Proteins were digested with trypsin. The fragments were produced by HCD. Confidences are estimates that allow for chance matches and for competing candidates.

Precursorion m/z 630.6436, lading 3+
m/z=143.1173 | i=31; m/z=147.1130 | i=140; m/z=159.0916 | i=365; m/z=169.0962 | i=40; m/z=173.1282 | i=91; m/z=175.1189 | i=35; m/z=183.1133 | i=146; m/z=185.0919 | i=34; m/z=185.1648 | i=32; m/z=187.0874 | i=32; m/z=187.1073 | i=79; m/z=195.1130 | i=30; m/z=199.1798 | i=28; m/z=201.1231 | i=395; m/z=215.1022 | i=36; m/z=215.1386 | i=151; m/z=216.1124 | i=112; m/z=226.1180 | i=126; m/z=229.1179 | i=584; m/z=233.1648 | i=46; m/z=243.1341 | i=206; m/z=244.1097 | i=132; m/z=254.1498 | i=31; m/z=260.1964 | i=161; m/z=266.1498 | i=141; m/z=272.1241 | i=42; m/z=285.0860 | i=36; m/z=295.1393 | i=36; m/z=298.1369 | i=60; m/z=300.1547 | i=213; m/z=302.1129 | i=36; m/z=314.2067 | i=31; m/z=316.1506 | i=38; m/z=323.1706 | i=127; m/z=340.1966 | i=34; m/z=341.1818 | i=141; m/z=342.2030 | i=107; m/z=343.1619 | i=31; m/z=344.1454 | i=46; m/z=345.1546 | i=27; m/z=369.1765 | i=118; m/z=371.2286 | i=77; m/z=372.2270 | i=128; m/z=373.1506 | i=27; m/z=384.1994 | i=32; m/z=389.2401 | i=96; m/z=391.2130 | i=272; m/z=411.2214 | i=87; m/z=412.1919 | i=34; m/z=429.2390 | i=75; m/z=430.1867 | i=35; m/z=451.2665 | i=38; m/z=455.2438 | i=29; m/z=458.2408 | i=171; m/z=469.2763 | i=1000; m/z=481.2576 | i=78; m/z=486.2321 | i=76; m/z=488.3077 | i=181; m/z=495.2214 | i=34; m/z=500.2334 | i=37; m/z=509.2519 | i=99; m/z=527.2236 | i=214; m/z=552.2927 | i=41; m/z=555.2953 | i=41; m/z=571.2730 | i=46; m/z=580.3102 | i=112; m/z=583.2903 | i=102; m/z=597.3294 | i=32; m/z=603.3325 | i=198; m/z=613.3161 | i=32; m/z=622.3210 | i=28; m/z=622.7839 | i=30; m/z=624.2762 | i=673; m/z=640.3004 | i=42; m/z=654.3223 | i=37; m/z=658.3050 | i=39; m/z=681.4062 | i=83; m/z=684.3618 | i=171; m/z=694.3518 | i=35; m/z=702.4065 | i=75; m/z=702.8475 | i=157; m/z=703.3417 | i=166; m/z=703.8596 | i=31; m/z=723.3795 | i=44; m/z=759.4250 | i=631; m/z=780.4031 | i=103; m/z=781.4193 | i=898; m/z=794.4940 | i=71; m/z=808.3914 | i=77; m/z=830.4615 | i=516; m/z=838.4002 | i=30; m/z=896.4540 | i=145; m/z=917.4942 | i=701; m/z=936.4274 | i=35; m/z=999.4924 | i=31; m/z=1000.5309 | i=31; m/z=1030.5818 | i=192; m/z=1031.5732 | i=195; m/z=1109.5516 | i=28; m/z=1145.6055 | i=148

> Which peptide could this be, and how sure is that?
IEGWPPAGWDPSQPPQK [confident]

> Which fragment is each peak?
y1 (147.1130), y3 (372.2270), y4 (469.2763), y5 (597.3294), y6 (684.3618), y7 (781.4193), y7 2+ (391.2130), y8 (896.4540), y12 2+ (654.3223), y13 2+ (702.8475), b2 (243.1341), b3 (300.1547), b4 (486.2321), b5 (583.2903), b8 (808.3914), y4-H2O (451.2665), y5-NH3 (580.3102), a2 (215.1386), a4 (458.2408), a5 (555.2953), a8 (780.4031), PAG internal (226.1180), PPA internal (266.1498), QPP internal (323.1706), EGW internal (373.1506), PPAGW internal (509.2519), PAGWD internal (527.2236), PPAGWD internal (624.2762), imm. W (159.0916)

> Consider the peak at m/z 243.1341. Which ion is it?
At m/z 243.1341 the ion is b2, which denotes the first 2 residues (IE), charge 1+.